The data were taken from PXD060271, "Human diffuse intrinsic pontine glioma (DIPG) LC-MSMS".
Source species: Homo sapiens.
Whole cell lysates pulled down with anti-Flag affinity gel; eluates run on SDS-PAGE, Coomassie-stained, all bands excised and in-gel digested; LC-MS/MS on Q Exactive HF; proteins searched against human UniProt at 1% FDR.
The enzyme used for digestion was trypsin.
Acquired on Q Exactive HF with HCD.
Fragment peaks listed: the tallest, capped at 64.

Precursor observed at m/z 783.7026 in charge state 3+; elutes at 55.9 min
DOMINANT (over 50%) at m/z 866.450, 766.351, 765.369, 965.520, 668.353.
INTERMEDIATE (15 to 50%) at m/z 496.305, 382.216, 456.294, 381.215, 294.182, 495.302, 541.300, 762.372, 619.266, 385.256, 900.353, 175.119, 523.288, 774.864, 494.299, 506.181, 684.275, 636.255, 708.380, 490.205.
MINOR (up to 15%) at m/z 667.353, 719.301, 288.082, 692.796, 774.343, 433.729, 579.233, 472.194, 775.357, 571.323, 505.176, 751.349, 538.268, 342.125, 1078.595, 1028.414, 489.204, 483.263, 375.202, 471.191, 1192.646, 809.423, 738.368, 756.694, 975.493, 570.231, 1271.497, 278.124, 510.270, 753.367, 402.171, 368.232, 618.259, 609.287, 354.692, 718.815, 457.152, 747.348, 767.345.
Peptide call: M[Oxidation]H[Carbamidomethyl]DLNTDQENLVGTHDAPIR
Probability correct: 75%
Alternative assignments: [Carbamidomethyl]-M[Oxidation]HDLNTDQENLVGTHDAPIR (15%)
The doubt is over which residue is modified.
Peaks accounted for for the leading candidate:
| m/z | ion |
|---|---|
| 175.119 | y1 |
| 278.124 | b2-CH4SO |
| 342.125 | b2 |
| 354.692 | y6 2+ |
| 368.232 | y3-NH3 |
| 385.256 | y3 |
| 433.729 | y8 2+ |
| 456.294 | y4 |
| 457.152 | b3 |
| 483.263 | y9 2+ |
| 570.231 | b4 |
| 571.323 | y5 |
| 579.233 | b9 2+ |
| 636.255 | b10 2+ |
| 684.275 | b5 |
| 692.796 | b11 2+ |
| 708.380 | y6 |
| 762.372 | precursor-CH4SO 3+ |
| 809.423 | y7 |
| 866.450 | y8 |
| 900.353 | b7 |
| 965.520 | y9 |
| 1028.414 | b8 |
| 1078.595 | y10 |
| 1192.646 | y11 |
| 1271.497 | b10 |